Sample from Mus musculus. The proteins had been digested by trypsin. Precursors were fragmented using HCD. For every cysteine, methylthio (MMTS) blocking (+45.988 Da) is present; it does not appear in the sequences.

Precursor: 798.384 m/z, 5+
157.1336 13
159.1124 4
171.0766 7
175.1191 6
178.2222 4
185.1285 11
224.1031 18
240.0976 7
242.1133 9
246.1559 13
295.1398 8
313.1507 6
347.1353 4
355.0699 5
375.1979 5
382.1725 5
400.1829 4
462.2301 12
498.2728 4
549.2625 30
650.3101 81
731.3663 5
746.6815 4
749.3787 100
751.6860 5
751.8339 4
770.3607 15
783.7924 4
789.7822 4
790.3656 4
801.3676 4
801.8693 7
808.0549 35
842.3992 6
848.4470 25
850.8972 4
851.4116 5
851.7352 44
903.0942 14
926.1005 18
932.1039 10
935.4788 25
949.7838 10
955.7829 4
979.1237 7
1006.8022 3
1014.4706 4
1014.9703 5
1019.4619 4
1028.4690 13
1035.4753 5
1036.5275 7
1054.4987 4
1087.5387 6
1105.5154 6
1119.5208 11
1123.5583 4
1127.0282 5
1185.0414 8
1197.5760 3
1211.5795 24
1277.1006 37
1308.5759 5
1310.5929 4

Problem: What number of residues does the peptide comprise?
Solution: Its length is 39 residues.

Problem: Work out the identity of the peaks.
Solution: 175.1191 y1 +R, 246.1559 y2 +A, 375.1979 y3 +E, 462.2301 y4 +S, 549.2625 y5 +S, 650.3101 y6 +T, 749.3787 y7 +V, 848.4470 y8 +V, 935.4788 y9 +S, 1036.5275 y10 +T, 1123.5583 y11 +S, 185.1285 b2 +AL, 1308.5759 b12, 751.8339 b14++ +HG, 801.3676 b15++ +V, 850.8972 b16++ +V, 1028.4690 b19++ +MSH, 770.3607 b22+++ +PVG, 1211.5795 b23++ +I, 808.0549 b23+++, 1277.1006 b24++ +M, 851.7352 b24+++, 903.0942 b26+++ +PG, 932.1039 b27+++ +S, 955.7829 b28+++ +A, 731.3663 y7-H2O, 1019.4619 b19-H2O++, 157.1336 a2, 224.1031 internal-PGS-H2O, 242.1133 internal-PGS, 313.1507 internal-PGSA, 400.1829 internal-PGSAS, 498.2728 internal-PVGIM, 801.8693 b15++ isotope

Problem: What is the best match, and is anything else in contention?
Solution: ALMGSFDDKVEDHGVVMSHPVGIMPGSASTSVVTSSEAR
ID confidence: 99%

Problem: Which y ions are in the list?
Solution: y1, y2, y3, y4, y5, y6, y7, y8, y9, y10 and y11.

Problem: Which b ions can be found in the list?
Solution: b2, b12, b14, b15, b16, b19, b22, b23, b24, b26, b27 and b28.

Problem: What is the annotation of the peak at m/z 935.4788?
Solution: The signal at m/z 935.4788 is annotated y9: the last 9 residues (SVVTSSEAR), charge 1+.

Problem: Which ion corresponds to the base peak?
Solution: The peak at m/z 749.3787 is assigned to y7, which represents the last 7 residues (VTSSEAR), charge 1+.